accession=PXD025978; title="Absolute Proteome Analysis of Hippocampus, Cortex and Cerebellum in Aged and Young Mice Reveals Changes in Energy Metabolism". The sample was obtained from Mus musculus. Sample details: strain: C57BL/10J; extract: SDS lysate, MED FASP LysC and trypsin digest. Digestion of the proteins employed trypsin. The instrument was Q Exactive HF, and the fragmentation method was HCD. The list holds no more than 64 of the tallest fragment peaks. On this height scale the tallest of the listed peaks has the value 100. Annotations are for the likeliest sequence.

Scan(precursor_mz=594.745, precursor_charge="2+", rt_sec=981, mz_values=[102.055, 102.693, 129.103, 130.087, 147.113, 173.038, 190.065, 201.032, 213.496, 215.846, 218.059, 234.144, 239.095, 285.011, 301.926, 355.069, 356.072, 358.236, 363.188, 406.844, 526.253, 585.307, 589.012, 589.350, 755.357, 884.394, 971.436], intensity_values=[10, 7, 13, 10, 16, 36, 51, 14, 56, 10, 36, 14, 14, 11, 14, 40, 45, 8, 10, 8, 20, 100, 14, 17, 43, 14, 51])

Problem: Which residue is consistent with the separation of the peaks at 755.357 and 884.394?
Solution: For a gap of 129.037, the match is glutamate (E), with residue mass 129.043.

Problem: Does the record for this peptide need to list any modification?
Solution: No.

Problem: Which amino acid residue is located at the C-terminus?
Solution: K (lysine).

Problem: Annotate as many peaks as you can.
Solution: 147.113 is y1, 234.144 is y2, 363.188 is y3, 526.253 is y4, 755.357 is y6, 884.394 is y7, 971.436 is y8, 218.059 is b2, 129.103 is y1-H2O, 130.087 is y1-NH3, 201.032 is b2-NH3, 190.065 is a2, 102.055 is E immonium

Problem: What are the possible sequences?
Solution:
#1 NCSETQYESK - secure, 99%

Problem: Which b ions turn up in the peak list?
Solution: b2.

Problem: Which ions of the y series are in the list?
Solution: y1, y2, y3, y4, y6, y7 and y8.

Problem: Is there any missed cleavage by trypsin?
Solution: Zero missed sites.